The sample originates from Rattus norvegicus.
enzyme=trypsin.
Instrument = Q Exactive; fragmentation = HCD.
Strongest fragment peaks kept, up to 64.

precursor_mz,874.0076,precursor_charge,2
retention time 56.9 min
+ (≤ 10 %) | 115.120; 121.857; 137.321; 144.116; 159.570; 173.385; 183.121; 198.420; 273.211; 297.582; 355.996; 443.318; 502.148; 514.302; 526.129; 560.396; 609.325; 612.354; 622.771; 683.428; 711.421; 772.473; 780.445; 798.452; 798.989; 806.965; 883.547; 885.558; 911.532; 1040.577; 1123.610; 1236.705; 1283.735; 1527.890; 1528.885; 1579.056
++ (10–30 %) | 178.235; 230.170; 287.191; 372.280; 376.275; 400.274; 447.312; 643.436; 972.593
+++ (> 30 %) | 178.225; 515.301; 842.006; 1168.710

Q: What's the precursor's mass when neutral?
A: 1746.001 Da, from (m/z − 1.00728) × 2.

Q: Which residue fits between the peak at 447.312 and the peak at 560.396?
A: Gap 113.084: leucine or isoleucine (L/I), residue mass 113.084.

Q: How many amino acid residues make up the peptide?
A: 12 amino acid residues.

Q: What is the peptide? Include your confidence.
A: (+229.16)-GIDPVSLEM(+15.99)LAK(+229.16) (prob. 99%)

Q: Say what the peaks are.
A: 230.170 (cleaved tag), 287.191 (b1), 372.280 (a2), 376.275 (y1), 400.274 (b2), 447.312 (y2), 515.301 (b3), 560.396 (y3), 612.354 (b4), 643.436 (y4-CH4SO), 683.428 (a5), 711.421 (b5), 772.473 (y5-CH4SO), 780.445 (b6-H2O), 798.452 (b6), 842.006 (parent-CH4SO^2+), 883.547 (a7), 885.558 (y6-CH4SO), 911.532 (b7), 972.593 (y7-CH4SO), 1040.577 (b8), 1123.610 (b9-CH4SO), 1168.710 (y9-CH4SO), 1236.705 (b10-CH4SO), 1283.735 (y10-CH4SO)

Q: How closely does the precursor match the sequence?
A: The theoretical value, m/z 874.0074, yields a relative error of +0.2 ppm.

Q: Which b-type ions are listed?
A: b1, b2, b3, b4, b5, b6, b7 and b8.

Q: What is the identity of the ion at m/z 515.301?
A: The annotation at m/z 515.301 is b3, which stands for the first 3 residues (GID), charge 1+.

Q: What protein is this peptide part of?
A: Chaperonin containing TCP1 subunit 6B (Cct6b, Q6AYJ7), residues 296 to 307 (not unique: other genes encoding it, 1).